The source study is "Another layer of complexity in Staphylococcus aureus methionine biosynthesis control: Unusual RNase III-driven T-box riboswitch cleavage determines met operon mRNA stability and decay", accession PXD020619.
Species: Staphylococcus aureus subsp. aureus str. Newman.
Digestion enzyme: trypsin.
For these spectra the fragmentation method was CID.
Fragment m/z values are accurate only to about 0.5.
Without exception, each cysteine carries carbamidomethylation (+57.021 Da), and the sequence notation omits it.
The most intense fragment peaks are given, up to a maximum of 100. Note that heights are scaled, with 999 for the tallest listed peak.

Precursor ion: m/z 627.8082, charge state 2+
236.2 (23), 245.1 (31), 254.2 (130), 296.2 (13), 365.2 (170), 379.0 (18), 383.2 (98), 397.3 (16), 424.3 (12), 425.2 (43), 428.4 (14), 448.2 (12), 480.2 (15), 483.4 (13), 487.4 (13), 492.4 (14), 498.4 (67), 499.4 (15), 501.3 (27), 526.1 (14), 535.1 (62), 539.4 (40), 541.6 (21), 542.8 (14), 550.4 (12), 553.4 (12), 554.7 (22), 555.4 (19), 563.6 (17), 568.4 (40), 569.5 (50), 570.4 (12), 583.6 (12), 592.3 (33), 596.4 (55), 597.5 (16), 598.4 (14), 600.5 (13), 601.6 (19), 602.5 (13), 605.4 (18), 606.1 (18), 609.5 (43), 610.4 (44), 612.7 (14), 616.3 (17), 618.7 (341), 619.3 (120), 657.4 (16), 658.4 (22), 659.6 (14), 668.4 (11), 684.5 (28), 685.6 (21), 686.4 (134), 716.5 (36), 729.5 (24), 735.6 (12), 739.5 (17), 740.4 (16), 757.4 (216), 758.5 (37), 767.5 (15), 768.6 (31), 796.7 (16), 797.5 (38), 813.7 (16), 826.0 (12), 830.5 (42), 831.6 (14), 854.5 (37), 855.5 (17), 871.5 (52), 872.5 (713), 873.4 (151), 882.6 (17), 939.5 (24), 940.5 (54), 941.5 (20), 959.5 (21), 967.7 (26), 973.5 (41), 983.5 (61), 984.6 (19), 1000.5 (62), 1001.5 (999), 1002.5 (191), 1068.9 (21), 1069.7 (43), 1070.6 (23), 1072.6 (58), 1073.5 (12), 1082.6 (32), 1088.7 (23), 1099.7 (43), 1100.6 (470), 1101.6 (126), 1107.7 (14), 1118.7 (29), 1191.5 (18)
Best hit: R[Label:13C(6)15N(4)]EENFADEVK[Label:13C(6)15N(2)]
Estimated probability: 99%
Molecular formula: C40[13C]12H81N9[15N]6O20; Theoretical neutral mass: 1253.6007 Da; Precursor mass error: +0.9 ppm; Cleavages seen: 9 of 9; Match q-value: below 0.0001; Taxon: Staphylococcus aureus; Neutral mass: 1253.602 Da; Order not shown by the fragments: none
Peak assignments: {"b8": 1001.5, "b7": 872.5, "b9": 1100.6, "precursor-H2O^2": 618.7, "b6": 757.4, "b8 isotope": 1002.5, "y3-H2O": 365.2, "b7 isotope": 873.4, "b5": 686.4, "y2": 254.2, "b9 isotope": 1101.6, "y3": 383.2, "y4": 498.4, "b8-H2O": 983.5, "y5": 569.5, "b3": 425.2, "y7": 830.5, "a8": 973.5, "b4": 539.4, "b6 isotope": 758.5, "b7-H2O": 854.5, "y6": 716.5, "b9-H2O": 1082.6, "y2-H2O": 236.2, "y9": 1088.7, "a5": 658.4, "y8": 959.5, "y4 isotope": 499.4, "y7 isotope": 831.6, "y5 isotope": 570.4}